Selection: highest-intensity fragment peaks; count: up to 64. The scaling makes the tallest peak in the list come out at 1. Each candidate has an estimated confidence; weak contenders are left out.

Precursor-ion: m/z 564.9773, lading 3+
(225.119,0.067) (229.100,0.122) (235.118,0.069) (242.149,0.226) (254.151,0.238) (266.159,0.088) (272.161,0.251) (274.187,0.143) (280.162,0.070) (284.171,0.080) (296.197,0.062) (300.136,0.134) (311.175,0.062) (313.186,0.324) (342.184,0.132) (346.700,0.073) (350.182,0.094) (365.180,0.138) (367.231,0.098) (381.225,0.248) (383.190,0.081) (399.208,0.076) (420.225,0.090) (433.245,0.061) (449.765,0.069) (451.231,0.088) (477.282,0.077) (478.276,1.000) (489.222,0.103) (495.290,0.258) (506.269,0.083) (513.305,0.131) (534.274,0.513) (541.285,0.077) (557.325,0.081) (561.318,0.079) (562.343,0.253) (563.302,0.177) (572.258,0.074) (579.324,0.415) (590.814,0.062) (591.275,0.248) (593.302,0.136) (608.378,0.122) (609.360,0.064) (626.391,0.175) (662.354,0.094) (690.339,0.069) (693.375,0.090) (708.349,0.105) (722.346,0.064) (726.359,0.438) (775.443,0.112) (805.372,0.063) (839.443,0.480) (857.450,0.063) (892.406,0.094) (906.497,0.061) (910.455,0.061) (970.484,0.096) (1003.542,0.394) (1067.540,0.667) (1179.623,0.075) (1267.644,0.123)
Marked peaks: 284.171 [y2], 381.225 [y3], 478.276 [y4], 579.324 [y5], 726.359 [y6], 839.443 [y7], 420.225 [y7^2+], 970.484 [y8], 1067.540 [y9], 534.274 [y9^2+], 590.814 [y10^2+], 1267.644 [y11], 242.149 [b2], 313.186 [b3], 513.305 [b5], 626.391 [b6], 266.159 [y2-H2O], 561.318 [y5-H2O], 708.349 [y6-H2O], 775.443 [y7-CH4SO], 1003.542 [y9-CH4SO], 495.290 [b5-H2O], 608.378 [b6-H2O], 609.360 [b6-NH3], 229.100 [int. PM], 235.118 [int. PH], 254.151 [int. AIS-H2O], 272.161 [int. AIS], 342.184 [int. LPM], 489.222 [int. PMIM[Oxidation]]
Interpretation: IQAISLPMIM[Oxidation]TPPHK
Estimated confidence: confident
Mods: oxidation on M10 | Chemical formula: C76H129N19O20S2 | Precursor error: -0.1 ppm | Bond coverage: 12 of 14 | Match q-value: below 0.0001 | Precursor neutral mass: 1691.910 Da | Residues whose order the peaks leave open: I1-Q2, H14-K15

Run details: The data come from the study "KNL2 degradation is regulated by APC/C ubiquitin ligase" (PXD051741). The sample was sourced from Arabidopsis thaliana. Conditions of this sample: extract: IgG bead affinity purification, in-gel tryptic digest. Proteins were cut into peptides with trypsin. Spectra were acquired on maXis.